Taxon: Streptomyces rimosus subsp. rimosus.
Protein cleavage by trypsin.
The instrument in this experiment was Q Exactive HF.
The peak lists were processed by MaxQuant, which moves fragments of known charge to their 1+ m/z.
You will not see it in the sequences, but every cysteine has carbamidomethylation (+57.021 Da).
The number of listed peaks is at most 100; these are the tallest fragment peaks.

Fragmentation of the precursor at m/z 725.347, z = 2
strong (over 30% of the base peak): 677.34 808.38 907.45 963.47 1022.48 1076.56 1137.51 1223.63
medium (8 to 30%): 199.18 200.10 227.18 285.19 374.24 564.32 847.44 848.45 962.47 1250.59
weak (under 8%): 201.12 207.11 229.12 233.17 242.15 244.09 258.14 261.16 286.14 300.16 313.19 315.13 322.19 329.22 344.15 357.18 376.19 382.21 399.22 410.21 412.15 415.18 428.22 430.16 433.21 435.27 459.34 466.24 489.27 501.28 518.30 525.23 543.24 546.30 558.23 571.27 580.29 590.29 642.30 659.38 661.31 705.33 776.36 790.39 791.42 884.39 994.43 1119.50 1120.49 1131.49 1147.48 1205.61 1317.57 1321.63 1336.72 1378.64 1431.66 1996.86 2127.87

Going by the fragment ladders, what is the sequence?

Neutral precursor mass: 1448.679 Da, from m/z 725.347 at charge 2+.

The y ions, taken from the C-terminus, build up from water plus a proton (19.018):
y2 322.19: +303.17 = perhaps F + R (order unknown)
y3 435.27: +113.08 = L/I
y4 564.32: +129.05 = E
y6 808.38: +244.06 = perhaps D + E (order unknown)
y7 907.45: +99.07 = V
y8 1022.48: +115.03 = D
y9 1137.51: +115.03 = D
y10 1250.59: +113.08 = L/I
y11 1321.63: +71.04 = A
y12 1378.64: +57.01 = G
Step from the final y ion to the whole peptide (MH+): 71.05 = A

b series | from N-terminus | start H+ (1.007):
b ion 200.10: +199.09 = perhaps A + Q (order unknown)
b ion 313.19: +113.09 = L/I
b ion 428.22: +115.03 = D
b ion 543.24: +115.02 = D

So far the sequence reads AGALDDV{244.06}EL{303.17}, with masses in place of the unread parts. L is written for L/I.

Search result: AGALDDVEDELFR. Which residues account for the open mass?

The gap of 244.06 is ED, calculated 244.070.
The gap of 303.17 is FR, calculated 303.170.
Whole peptide: calculated 1448.678 Da, measured 1448.679.

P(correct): 99%
Fragment matches: b3 = 200.10 | LD-CO internal = 201.12 | LD internal = 229.12 | LF-CO internal = 233.17 | GAL internal = 242.15 | LF internal = 261.16 | a4 = 285.19 | ALD internal = 300.16 | b4 = 313.19 | y2 = 322.19 | LDD internal = 344.15 | GALD internal = 357.18 | b5-H2O = 410.21 | ALDD internal = 415.18 | b5 = 428.22 | y3 = 435.27 | b6-H2O = 525.23 | b6 = 543.24 | y4 = 564.32 | y6 = 808.38 | y7 = 907.45 | y8 = 1022.48 | y9-H2O = 1119.50 | y9-NH3 = 1120.49 | y9 = 1137.51 | y10 = 1250.59 | y11 = 1321.63 | y12 = 1378.64